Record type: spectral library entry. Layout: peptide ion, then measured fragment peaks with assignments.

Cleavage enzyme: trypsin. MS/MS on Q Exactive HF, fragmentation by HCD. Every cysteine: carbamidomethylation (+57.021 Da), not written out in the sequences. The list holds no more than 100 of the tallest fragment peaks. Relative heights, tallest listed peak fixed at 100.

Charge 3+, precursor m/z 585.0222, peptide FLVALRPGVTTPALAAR
157.1340; 9.9 [AL-28 internal]
169.0969; 3.9 [PA internal]
171.1130; 4.2 [VA internal]
175.1194; 7.3 [y1]
177.1030; 3.2
181.1929; 2.1
183.1489; 4.7
185.0927; 3.8
185.1286; 7.6 [AL internal]
186.1237; 7.6
187.1442; 2.5
201.0874; 2.9
210.0796; 2.7
211.1452; 2.2
214.1184; 3.4
225.9156; 4.3
229.1237; 2.1
231.3725; 2.2
232.0618; 6.7
233.1658; 43.8 [a2]
244.1652; 6.1
258.1425; 2.4
261.1604; 25.0 [b2]
298.1759; 3.0
299.6878; 9.0 [y6(2+)]
341.2208; 15.1
360.2310; 2.8 [b3]
440.2968; 3.0 [VALR internal]
480.2600; 2.5
501.3158; 4.8 [y5]
508.0774; 2.8
541.8024; 2.3
542.2848; 2.6
567.8046; 2.6
598.3690; 18.9 [y6]
601.8306; 4.6
605.3604; 3.5 [y12(2+)]
649.3414; 3.5
649.8397; 3.6
661.9037; 11.4 [y13(2+)]
675.4137; 3.3
676.3434; 3.0
685.8834; 7.1
686.3757; 2.7
697.4208; 40.8 [y14(2+)]
699.4128; 4.0 [y7]
721.3987; 3.7
725.4423; 4.1
746.9544; 100.0 [y15(2+)]
803.5009; 11.9 [y16(2+)]
821.4424; 4.2
831.4006; 12.0
895.5013; 7.7
896.4891; 2.5
959.5021; 3.3
1053.6128; 10.7 [y11]
1065.5995; 4.3
1081.5938; 4.4
Assignment confidence: high

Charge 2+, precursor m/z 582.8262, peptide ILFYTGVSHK
129.1024; 2.5 [y1-18]
136.0764; 3.6 [immonium Y]
199.1812; 60.2 [a2]
210.0802; 9.5
225.0989; 3.1 [SH internal]
225.9122; 7.7
227.1762; 38.0 [b2]
232.0621; 100.0
233.1653; 8.4 [LF-28 internal]
234.0584; 4.5
254.0424; 4.0
261.1594; 3.9 [LF internal]
266.0386; 3.9
266.1625; 4.8 [y2-18]
283.1437; 13.0
284.1728; 7.9 [y2]
371.2054; 10.3 [y3]
373.9962; 3.5
374.2426; 5.3 [b3]
457.1001; 8.3
460.7371; 3.2 [y8-18(2+)]
467.9519; 4.0
469.7416; 8.3 [y8(2+)]
482.2305; 2.9
526.2813; 8.1 [y9(2+)]
527.2916; 16.3 [y5]
565.8846; 3.0
571.6896; 2.8
610.3304; 3.6 [y6-18]
628.3431; 36.9 [y6]
773.4075; 4.0
791.4050; 42.3 [y7]
810.3844; 7.0
920.4707; 7.1 [y8-18]
938.4757; 64.7 [y8]
1051.5533; 13.4 [y9]
Assignment confidence: high

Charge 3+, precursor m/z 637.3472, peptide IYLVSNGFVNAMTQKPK
171.1138; 3.2
172.0724; 2.1 [NG internal]
185.1654; 20.2 [LV-28 internal]
186.0883; 2.5 [NA internal]
187.1082; 2.2 [VS internal]
202.0830; 3.7 [SN internal]
210.0811; 2.4
213.1606; 10.0 [LV internal]
214.1192; 2.2 [VN internal]
225.9170; 2.2
226.1555; 4.6 [y2-18]
230.1152; 3.2 [TQ internal]
232.0612; 3.5
240.1346; 3.7
244.1357; 2.4
244.1663; 26.5 [y2]
249.1607; 100.0 [a2]
257.1631; 3.6 [QK internal]
259.1048; 7.5 [SNG internal]
277.1556; 71.9 [b2]
299.1714; 2.9
319.1406; 4.2 [NGF internal]
358.2101; 3.6 [TQK internal]
360.1690; 3.2
361.1534; 5.6 [MTQ internal]
372.2614; 9.6 [y3]
376.2272; 2.9 [YLV internal]
378.1789; 2.9
388.1627; 2.7
389.1471; 3.5
390.2405; 15.8 [b3]
406.1737; 6.0 [SNGF internal]
453.2553; 4.3
454.2372; 2.3
459.2465; 2.1 [y8(2+)]
470.2058; 2.3
477.2482; 2.8
487.2325; 2.5
488.2185; 5.0
500.3210; 5.0 [y4]
505.2443; 4.0
508.7815; 3.2 [y9(2+)]
524.2909; 2.7
529.8181; 2.7
530.3173; 4.8
535.3782; 1.9
560.2960; 2.3
573.3044; 3.5
582.3193; 3.5 [y10(2+)]
600.3171; 1.9
601.3727; 14.0 [y5]
610.8297; 7.5 [y11(2+)]
611.3237; 2.7
614.8486; 2.5
618.3196; 2.0
645.3116; 2.0
654.4319; 2.9
663.8610; 2.2
667.8508; 8.9 [y12(2+)]
673.3144; 1.9
674.3293; 2.2
685.3413; 2.1
690.3346; 2.8
694.3486; 2.3
702.3636; 3.6 [y13-18(2+)]
702.8499; 9.3 [y13-17(2+)]
711.3665; 27.1 [y13(2+)]
713.4020; 3.2
732.4127; 16.2 [y6]
733.4072; 6.5
734.4213; 1.9
747.4034; 2.9 [b7]
748.4244; 2.4
749.4358; 2.7
752.3909; 5.7 [y14-17(2+)]
760.8998; 19.3 [y14(2+)]
803.4460; 14.2 [y7]
804.4606; 6.6
808.4486; 2.5
808.9342; 6.2 [y15-17(2+)]
817.4426; 19.6 [y15(2+)]
820.4318; 2.4
861.0007; 1.8
890.4788; 2.5
898.9731; 2.9 [y16(2+)]
899.4779; 5.8 [y8-18]
900.4670; 7.0 [y8-17]
902.4657; 2.7
917.4899; 40.2 [y8]
999.5319; 2.9 [y9-17]
1016.5593; 28.5 [y9]
1018.5510; 6.0
1059.6460; 2.0
1163.6274; 6.6 [y10]
1220.6504; 9.5 [y11]
1334.6948; 5.0 [y12]
1404.6927; 3.0 [y13-17]
1405.7089; 3.1
1421.7363; 15.1 [y13]
1424.7200; 1.9
Assignment confidence: high

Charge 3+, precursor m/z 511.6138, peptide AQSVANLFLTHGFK
155.0820; 8.6
159.1131; 79.2 [SV-28 internal]
166.0503; 27.5
171.1130; 6.3 [VA internal]
173.1278; 2.9
183.0769; 66.3 [b2-17]
186.0880; 27.3 [AN internal]
187.1081; 44.8 [SV internal]
195.0884; 5.6 [HG internal]
198.0896; 2.9
200.1037; 62.7 [b2]
200.1390; 13.2 [NL-28 internal]
210.0800; 3.0
225.9032; 9.9
228.1349; 7.6 [NL internal]
233.1663; 18.8 [LF-28 internal]
239.1130; 4.7 [TH internal]
240.1343; 5.5 [SVA-18 internal]
252.1335; 4.2
254.1512; 3.7
258.1449; 13.3 [SVA internal]
261.1605; 6.4 [LF internal]
263.1046; 3.4
269.1248; 10.0 [b3-18]
280.1302; 7.0
285.1578; 6.6 [VAN internal]
287.1351; 10.2 [b3]
294.1815; 5.3 [y2]
295.1581; 3.8 [y5(2+)]
296.1334; 3.6 [THG internal]
297.1553; 2.9
298.1417; 4.3
299.1723; 7.8 [ANL internal]
351.2063; 24.7 [y3]
352.2043; 5.1
368.1968; 4.2 [b4-18]
369.1781; 4.3 [b4-17]
372.1892; 11.4 [SVAN internal]
401.2198; 4.6
425.2359; 10.3 [y7(2+)]
440.2528; 3.4
464.2285; 3.0
467.2670; 3.0
468.2444; 6.6
470.2559; 3.2 [y4-18]
471.2719; 3.6
481.7763; 4.9 [y8(2+)]
482.2732; 8.1
483.2234; 4.7
485.2722; 8.7
488.2640; 31.5 [y4]
521.7941; 15.4
536.2524; 5.1
538.7970; 14.2 [y9(2+)]
553.2712; 3.8 [b6-18]
554.2586; 3.4 [b6-17]
556.2914; 9.5
557.3026; 4.3
565.8058; 7.7 [y10-17(2+)]
569.3094; 5.0
571.3171; 10.0
571.8298; 4.4
574.3181; 27.6 [y10(2+)]
589.3114; 45.1 [y5]
595.3263; 4.3
596.3109; 7.6
615.3156; 4.4
623.8461; 3.5 [y11(2+)]
624.3615; 3.3
646.3739; 3.0
649.3265; 4.2
650.3405; 5.6
658.8564; 4.8 [y12-17(2+)]
659.3600; 5.4 [y12-17(2+) 13C]
666.3615; 5.1 [b7-18]
667.3723; 12.6 [y12(2+)]
668.3649; 4.4
684.3762; 7.2 [b7]
685.3786; 7.2 [y6-17]
702.3948; 80.5 [y6]
704.3848; 7.2
714.8804; 3.7
722.8848; 5.0 [y13-17(2+)]
723.3823; 5.2 [y13-17(2+) 13C]
742.3939; 3.8
759.4435; 11.5
760.4461; 17.1
779.4297; 3.3
849.4635; 100.0 [y7]
851.4595; 12.3
860.4485; 5.0
907.5182; 11.4
962.5462; 30.0 [y8]
973.5340; 5.1
1059.5603; 4.5 [y9-17]
1076.5928; 27.5 [y9]
1130.6060; 5.7 [y10-17]
1131.5911; 4.3
1147.6290; 37.8 [y10]
1158.6045; 6.5
Assignment confidence: high

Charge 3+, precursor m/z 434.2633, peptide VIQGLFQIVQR
143.0945; 5.9
143.1178; 6.7 [GL-28 internal]
158.0934; 6.4 [y1-17]
165.1039; 7.2
168.0765; 7.0
169.1320; 5.5
171.1132; 6.1 [GL internal]
173.1285; 13.1
175.1190; 33.1 [y1]
185.1654; 53.4 [a2]
186.0881; 12.0 [QG internal]
199.1810; 5.9
201.6268; 5.8 [y3(2+)]
202.1086; 6.2
208.9542; 15.6
210.9513; 52.1
212.9483; 19.5
213.1605; 21.2 [b2]
225.9140; 16.6
228.1334; 9.2 [VQ internal]
234.8627; 5.0
242.1493; 11.9 [IQ internal]
251.1509; 7.8
276.1348; 12.1 [FQ internal]
284.6811; 5.5
286.1516; 11.2 [y2-17]
299.1732; 24.9 [IQG internal]
303.1779; 43.7 [y2]
311.0235; 5.3
313.1951; 15.8
320.9185; 5.7
322.9171; 14.0
324.9146; 7.5
327.1652; 10.1
334.7284; 6.4
341.2181; 10.0 [b3]
353.2231; 5.6
365.5816; 5.6
395.8698; 6.1
398.2425; 36.8 [b4]
400.2419; 6.1
402.2477; 99.8 [y3]
412.2585; 7.4 [IQGL internal]
417.1758; 7.7
429.2117; 13.9
451.2662; 9.0
452.8675; 8.2
483.3293; 13.5 [a5]
494.2997; 6.9 [b5-17]
511.3229; 23.7 [b5]
515.3319; 100.0 [y4]
517.3222; 7.0
535.8134; 17.2
555.3244; 7.2
564.3542; 6.9
574.3007; 5.5
585.3746; 8.1
586.3702; 7.7
624.3848; 16.1
625.3795; 10.3
626.3649; 56.1 [y5-17]
629.4329; 9.9
643.3904; 49.0 [y5]
658.3973; 6.7 [b6]
773.4445; 6.6 [y6-17]
790.4623; 16.6 [y6]
960.5717; 7.5 [y8]
961.5568; 6.6
Assignment confidence: high